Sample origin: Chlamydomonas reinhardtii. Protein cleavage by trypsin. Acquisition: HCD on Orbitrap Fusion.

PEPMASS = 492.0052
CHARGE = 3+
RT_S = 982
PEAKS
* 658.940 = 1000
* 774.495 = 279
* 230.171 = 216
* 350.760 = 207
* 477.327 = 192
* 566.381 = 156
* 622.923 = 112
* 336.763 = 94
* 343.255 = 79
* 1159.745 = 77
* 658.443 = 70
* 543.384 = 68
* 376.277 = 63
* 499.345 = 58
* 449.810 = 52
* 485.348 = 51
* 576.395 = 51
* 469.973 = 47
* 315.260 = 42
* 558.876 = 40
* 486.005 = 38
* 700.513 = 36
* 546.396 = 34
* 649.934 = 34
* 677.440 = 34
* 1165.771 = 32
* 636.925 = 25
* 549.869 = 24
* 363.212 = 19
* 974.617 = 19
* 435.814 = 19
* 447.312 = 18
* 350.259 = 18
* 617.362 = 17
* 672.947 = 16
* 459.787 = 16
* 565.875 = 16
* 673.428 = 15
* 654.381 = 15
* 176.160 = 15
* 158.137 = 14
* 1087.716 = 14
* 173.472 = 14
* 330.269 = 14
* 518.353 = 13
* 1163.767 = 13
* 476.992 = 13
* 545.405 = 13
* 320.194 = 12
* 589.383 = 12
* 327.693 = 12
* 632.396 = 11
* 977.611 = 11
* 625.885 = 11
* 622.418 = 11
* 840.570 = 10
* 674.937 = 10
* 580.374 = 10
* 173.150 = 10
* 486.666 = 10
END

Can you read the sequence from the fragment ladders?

With m/z 492.0052 and charge 3+, the precursor has a neutral mass of 1472.994 Da.

With water plus a proton (19.018) as the starting point, the y ladder from the C-terminus reads:
y1 376.277: +357.259 = K(+229.16)
y2 477.327: +101.050 = T
y3 576.395: +99.068 = V
y4 677.440: +101.045 = T
y5 774.495: +97.055 = P
The last y ion falls 699.51 short of MH+, which corresponds to maybe K(+229.16) + L/I, after taking off the terminal +229.16; order not shown

Take a proton (1.007) as the start and read the b series from the N-terminus:
b1 343.255: +342.248 = L/I with the terminal +229.16
b2 700.513: +357.258 = K(+229.16)

The matching peptide is [TMT6plex]-LK[TMT6plex]PTVTK[TMT6plex]; 1472.990 Da is its calculated mass. These steps cannot tell L from I.

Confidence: 99%
Assigned peaks:
y_1 +K[TMT6plex]	376.277
y_2 +T	477.327
y_3 +V	576.395
y_4 +T	677.440
y_5 +P	774.495
y_6^2 +K[TMT6plex]	566.381
b_1 +[TMT6plex]-L	343.255
b_2 +K[TMT6plex]	700.513
b_2^2	350.760
b_4^2 +PT	449.810
b_5^2 +V	499.345
b_6^2 +T	549.869
a_1	315.260
precursor-H2O^3	486.005
whole tag	230.171